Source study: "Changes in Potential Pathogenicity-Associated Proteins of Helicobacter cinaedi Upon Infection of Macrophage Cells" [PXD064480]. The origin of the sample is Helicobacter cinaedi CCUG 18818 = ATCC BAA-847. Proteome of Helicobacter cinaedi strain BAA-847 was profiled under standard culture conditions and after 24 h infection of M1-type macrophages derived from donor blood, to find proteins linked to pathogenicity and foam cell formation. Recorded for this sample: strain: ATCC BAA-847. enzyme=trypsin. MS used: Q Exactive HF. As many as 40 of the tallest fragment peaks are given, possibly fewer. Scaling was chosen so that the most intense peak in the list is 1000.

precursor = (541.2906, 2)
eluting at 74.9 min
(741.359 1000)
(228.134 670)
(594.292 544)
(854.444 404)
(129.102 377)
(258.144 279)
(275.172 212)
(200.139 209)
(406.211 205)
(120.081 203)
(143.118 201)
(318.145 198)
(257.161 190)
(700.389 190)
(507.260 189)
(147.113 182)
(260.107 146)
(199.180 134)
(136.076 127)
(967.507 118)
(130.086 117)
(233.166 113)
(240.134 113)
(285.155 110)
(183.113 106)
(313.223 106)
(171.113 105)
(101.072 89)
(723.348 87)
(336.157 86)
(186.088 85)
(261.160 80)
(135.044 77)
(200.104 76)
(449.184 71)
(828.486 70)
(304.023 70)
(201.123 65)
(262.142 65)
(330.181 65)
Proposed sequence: GGIIFSTMQK (firm)
Modified residues: none
Formula: C48H80N12O14S
Calculated monoisotopic mass: 1080.5638 Da
Error: +2.7 ppm
Cleavages seen: 7 of 9
Protein: Type I restriction enzyme endonuclease subunit (hsdR, A0AAI8QI75)
Location: 379-388
Species: Helicobacter cinaedi
Observed mass: 1080.567 Da
Order not fixed by the main ion series: G1-I3
Labelled peaks:
* 741.359 = y6
* 228.134 = b3
* 594.292 = y5
* 854.444 = y7
* 129.102 = y1-H2O
* 258.144 = y2-NH3
* 275.172 = y2
* 200.139 = a3
* 406.211 = y3
* 120.081 = imm(F)
* 143.118 = internal-GI-CO
* 318.145 = internal-FST-H2O
* 257.161 = y2-H2O
* 507.260 = y4
* 147.113 = y1
* 260.107 = internal-MQ
* 130.086 = y1-NH3
* 233.166 = internal-IF-CO
* 171.113 = internal-GI
* 101.072 = imm(Q)
* 723.348 = y6-H2O
* 336.157 = internal-FST
* 261.160 = internal-IF